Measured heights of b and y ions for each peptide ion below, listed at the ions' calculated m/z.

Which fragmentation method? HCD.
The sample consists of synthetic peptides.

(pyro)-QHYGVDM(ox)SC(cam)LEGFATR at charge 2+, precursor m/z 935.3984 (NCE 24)
[175.12, 29] <y1>
[249.10, 78] <b2>
[276.17, 21] <y2>
[347.20, 43] <y3>
[412.16, 67] <b3>
[469.18, 67] <b4>
[494.27, 11] <y4>
[551.29, 80] <y5>
[568.25, 85] <b5>
[680.34, 29] <y6>
[683.28, 65] <b6>
[793.42, 20] <y7>
[811.35, 94] <y14++>
[830.31, 30] <b7>
[953.45, 29] <y8>
[1040.48, 50] <y9>
[1077.38, 9] <b9>
[1187.52, 41] <y10>
[1190.46, 21] <b10>
[1302.55, 100] <y11>
[1319.50, 31] <b11>
[1376.52, 7] <b12>
[1401.61, 17] <y12>
[1458.64, 57] <y13>
[1523.59, 11] <b13>
[1594.63, 9] <b14>
[1621.70, 10] <y14>

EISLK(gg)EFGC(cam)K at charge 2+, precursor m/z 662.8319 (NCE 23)
[147.11, 9] <y1>
[243.13, 24] <b2>
[307.14, 6] <y2>
[330.17, 8] <b3>
[364.16, 23] <y3>
[441.71, 5] <y6++>
[443.25, 8] <b4>
[498.25, 14] <y7++>
[511.23, 18] <y4>
[541.77, 100] <y8++>
[598.31, 9] <y9++>
[640.28, 38] <y5>
[685.39, 8] <b5>
[814.43, 7] <b6>
[882.41, 44] <y6>
[961.50, 5] <b7>
[995.50, 17] <y7>
[1018.52, 3] <b8>
[1082.53, 69] <y8>
[1178.55, 7] <b9>

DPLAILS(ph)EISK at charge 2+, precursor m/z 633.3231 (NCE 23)
[147.11, 21] <y1>
[213.09, 11] <b2>
[234.14, 31] <y2>
[326.17, 51] <b3>
[397.21, 100] <b4>
[510.29, 57] <b5>
[527.28, 15] <y9++>
[575.81, 22] <y10++>
[623.38, 32] <b6>
[643.27, 43] <y5>
[756.35, 40] <y6>
[869.44, 83] <y7>
[940.48, 65] <y8>
[1032.50, 21] <b9>
[1053.56, 16] <y9>
[1119.53, 14] <b10>

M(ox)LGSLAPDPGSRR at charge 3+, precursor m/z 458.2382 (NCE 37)
[175.12, 8] <y1>
[261.13, 4] <b2>
[286.67, 100] <y5++>
[318.15, 1] <b3>
[392.71, 4] <y7++>
[428.23, 3] <y8++>
[475.27, 2] <y4>
[556.79, 3] <y11++>
[572.33, 12] <y5>
[784.41, 1] <y7>

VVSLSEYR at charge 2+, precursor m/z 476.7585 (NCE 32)
[175.12, 4] <y1>
[199.14, 16] <b2>
[286.18, 3] <b3>
[338.18, 10] <y2>
[467.22, 2] <y3>
[554.26, 17] <y4>
[667.34, 9] <y5>
[754.37, 100] <y6>
[853.44, 10] <y7>

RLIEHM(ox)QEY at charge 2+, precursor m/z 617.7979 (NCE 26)
[182.08, 3] <y1>
[270.19, 1] <b2>
[311.12, 2] <y2>
[325.19, 2] <b5++>
[383.28, 8] <b3>
[398.71, 8] <b6++>
[439.18, 4] <y3>
[462.74, 32] <b7++>
[512.32, 10] <b4>
[527.26, 100] <b8++>
[586.22, 6] <y4>
[649.38, 19] <b5>
[723.28, 6] <y5>
[796.41, 12] <b6>
[852.32, 3] <y6>
[924.47, 3] <b7>

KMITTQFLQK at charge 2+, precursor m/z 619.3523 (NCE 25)
[147.11, 27] <y1>
[260.14, 23] <b2>
[275.17, 17] <y2>
[352.19, 1] <b6++>
[373.23, 28] <b3>
[388.26, 9] <y3>
[474.27, 6] <b4>
[482.27, 4] <b8++>
[535.32, 12] <y4>
[546.30, 4] <b9++>
[555.30, 3] <y9++>
[575.32, 4] <b5>
[663.38, 13] <y5>
[703.38, 8] <b6>
[764.43, 23] <y6>
[850.45, 15] <b7>
[865.48, 65] <y7>
[963.53, 26] <b8>
[978.56, 100] <y8>
[1091.59, 24] <b9>
[1109.60, 86] <y9>

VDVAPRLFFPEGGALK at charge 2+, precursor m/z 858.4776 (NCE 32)
[147.11, 34] <y1>
[215.10, 11] <b2>
[260.20, 31] <y2>
[314.17, 18] <b3>
[331.23, 8] <y3>
[385.21, 5] <b4>
[388.26, 7] <y4>
[445.28, 22] <y5>
[523.30, 1] <b9++>
[636.34, 4] <b11++>
[638.36, 5] <b6>
[664.85, 3] <b12++>
[666.38, 15] <y12++>
[671.37, 29] <y7>
[693.36, 13] <b13++>
[701.90, 8] <y13++>
[728.88, 6] <b14++>
[751.43, 100] <y14++>
[808.94, 6] <y15++>
[818.44, 8] <y8>
[898.51, 15] <b8>
[965.51, 4] <y9>
[1045.58, 56] <b9>
[1078.59, 5] <y10>
[1142.64, 4] <b10>
[1271.68, 25] <b11>
[1328.70, 8] <b12>
[1331.75, 15] <y12>
[1385.72, 14] <b13>
[1402.78, 5] <y13>
[1456.76, 37] <b14>
[1569.84, 18] <b15>

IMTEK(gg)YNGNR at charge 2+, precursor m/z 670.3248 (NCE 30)
[175.12, 14] <y1>
[245.13, 28] <b2>
[289.16, 3] <y2>
[346.18, 26] <y3>
[433.22, 16] <y6++>
[460.23, 31] <y4>
[475.22, 2] <b4>
[497.74, 5] <b7++>
[548.26, 48] <y8++>
[613.78, 35] <y9++>
[623.29, 57] <y5>
[717.36, 6] <b5>
[865.43, 37] <y6>
[880.42, 4] <b6>
[994.47, 34] <y7>
[1095.52, 100] <y8>
[1226.56, 13] <y9>

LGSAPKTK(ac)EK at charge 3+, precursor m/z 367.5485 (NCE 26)
[147.11, 9] <y1>
[171.11, 7] <b2>
[258.14, 3] <b3>
[276.16, 1] <y2>
[338.21, 1] <y5++>
[386.73, 59] <y6++>
[413.25, 1] <b8++>
[422.25, 18] <y7++>
[446.26, 3] <y3>
[465.77, 15] <y8++>
[494.28, 100] <y9++>
[547.31, 13] <y4>
[675.40, 7] <y5>
[772.46, 30] <y6>
[843.49, 3] <y7>

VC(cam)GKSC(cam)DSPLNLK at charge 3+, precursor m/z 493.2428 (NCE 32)
[147.11, 21] <y1>
[244.17, 5] <y4++>
[260.11, 12] <b2>
[260.20, 15] <y2>
[292.69, 9] <y5++>
[336.21, 1] <y6++>
[374.24, 17] <y3>
[404.16, 2] <b7++>
[447.68, 2] <b8++>
[487.32, 7] <y4>
[496.20, 2] <b9++>
[581.30, 13] <y10++>
[584.38, 35] <y5>
[609.81, 35] <y11++>
[671.41, 26] <y6>
[689.83, 100] <y12++>
[786.44, 12] <y7>
[894.34, 1] <b8>
[946.47, 15] <y8>
[1033.50, 40] <y9>
[1161.59, 2] <y10>